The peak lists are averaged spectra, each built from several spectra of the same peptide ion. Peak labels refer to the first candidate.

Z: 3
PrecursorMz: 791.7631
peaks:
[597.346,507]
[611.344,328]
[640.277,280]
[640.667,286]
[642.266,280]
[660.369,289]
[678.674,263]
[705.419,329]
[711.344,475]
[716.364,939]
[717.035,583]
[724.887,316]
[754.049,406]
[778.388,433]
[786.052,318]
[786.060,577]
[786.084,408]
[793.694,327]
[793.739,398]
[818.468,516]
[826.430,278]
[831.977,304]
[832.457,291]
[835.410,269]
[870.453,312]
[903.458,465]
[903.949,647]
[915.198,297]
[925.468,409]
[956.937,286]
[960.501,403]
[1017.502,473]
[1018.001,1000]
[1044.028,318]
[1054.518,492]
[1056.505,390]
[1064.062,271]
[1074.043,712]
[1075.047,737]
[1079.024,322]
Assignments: y16²⁺ 13C = 1018.001 | b12-NH3²⁺ = 716.364 | y17²⁺ = 1074.043 | y14²⁺ 13C = 903.949 | y8 = 1054.518 | y5 = 711.344 | y16²⁺ = 1017.502 | y14²⁺ = 903.458 | y12²⁺ = 778.388 | y7 = 925.468 | prec-NH3³⁺ = 786.084 | y18³⁺ = 754.049 | b6 = 705.419 | b12²⁺ = 724.887 | b14²⁺ = 831.977 | b11²⁺ = 660.369 | y13-NH3²⁺ = 826.430 | y16³⁺ = 678.674
Call: LLLDIHLHQHVETLYMEIR 0.90
PTMs: none
Formula: C108H173N29O29S
Backbone bonds with an ion: 9 of 18

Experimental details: The sample derives from Zea mays. Fragmentation mode: CID.